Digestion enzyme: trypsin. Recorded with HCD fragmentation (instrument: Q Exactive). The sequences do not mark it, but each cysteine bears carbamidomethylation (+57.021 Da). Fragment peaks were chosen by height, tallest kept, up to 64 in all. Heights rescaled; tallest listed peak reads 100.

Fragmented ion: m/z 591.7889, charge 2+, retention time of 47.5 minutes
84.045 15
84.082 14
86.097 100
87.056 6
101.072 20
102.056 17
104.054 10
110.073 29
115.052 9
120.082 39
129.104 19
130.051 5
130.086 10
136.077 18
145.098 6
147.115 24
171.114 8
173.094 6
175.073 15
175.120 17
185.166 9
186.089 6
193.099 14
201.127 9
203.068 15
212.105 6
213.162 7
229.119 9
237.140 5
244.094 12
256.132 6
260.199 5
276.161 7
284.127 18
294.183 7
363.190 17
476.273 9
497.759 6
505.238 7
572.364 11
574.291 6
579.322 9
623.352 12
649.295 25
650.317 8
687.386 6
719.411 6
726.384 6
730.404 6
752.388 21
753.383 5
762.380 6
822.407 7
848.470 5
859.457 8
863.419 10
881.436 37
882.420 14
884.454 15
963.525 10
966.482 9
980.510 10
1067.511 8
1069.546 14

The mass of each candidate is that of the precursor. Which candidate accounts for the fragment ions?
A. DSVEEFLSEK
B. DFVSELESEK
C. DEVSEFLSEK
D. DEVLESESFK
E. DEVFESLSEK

Option A: DSVEEFLSEK. Matched b and y ions by option: 9 for A, 3 for B, 6 for C, 3 for D and 4 for E.

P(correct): 99%
Assignments:
imm. E-H2O 84.045
imm. K-NH3 84.082
imm. L/I 86.097
imm. E 102.056
imm. F 120.082
y1-H2O 129.104
y1-NH3 130.086
y1 147.115
a2 175.073
int. LS 201.127
b2 203.068
int. VE 229.119
y2 276.161
b3-H2O 284.127
y3 363.190
y4 476.273
y5 623.352
y6 752.388
y7-H2O 863.419
y7 881.436
y8 980.510
y9 1067.511